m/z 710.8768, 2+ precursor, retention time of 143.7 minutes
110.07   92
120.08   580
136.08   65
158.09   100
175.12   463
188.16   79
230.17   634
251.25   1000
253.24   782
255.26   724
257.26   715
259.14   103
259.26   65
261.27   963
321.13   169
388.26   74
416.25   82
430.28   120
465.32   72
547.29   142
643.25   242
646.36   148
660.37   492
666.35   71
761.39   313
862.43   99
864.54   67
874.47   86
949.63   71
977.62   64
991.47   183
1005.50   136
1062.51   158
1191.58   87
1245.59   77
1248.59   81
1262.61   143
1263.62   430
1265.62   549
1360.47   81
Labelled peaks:
- y(1), 175.12
- y(4), 430.28
- y(6), 660.37
- y(8), 874.47
- y(9), 1005.50
- b(1), 416.25
- b(2), 547.29
- b(3), 646.36
- b(4), 761.39
- b(5), 862.43
- b(6), 991.47
- b(7), 1062.51
- y(1)-NH3, 158.09
- a(1), 388.26
- intact tag, 230.17
Putative peptide: (+229.16)-WMVDTEAALR
Match probability: 0.99
PTMs: a TMT 6/10/11-plex tag on the N-terminus
Calculated mass: 1419.7383 Da
Error: +0.5 ppm
Intensity explained: 30%
Cleavages seen: 8 of 9
From protein: Nesprin-1 (MGAL_10B088968, A0A8B6F2T3)
Location: 1254-1263
Organism: Mytilus galloprovincialis
Order not fixed by the main ion series: A8-L9

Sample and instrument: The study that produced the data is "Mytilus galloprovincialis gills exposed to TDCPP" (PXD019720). In terms of species, the sample is from Mytilus galloprovincialis. Sample conditions: run type: fraction series; material: gills; mixed conditions: control, solvent control (acetone) and TDCPP 10 µg/L at 7 and 28 days; extract: high pH reversed-phase peptide fraction; fraction: fraction 5. Digestion protease: trypsin. The instrument used was LTQ Orbitrap Elite.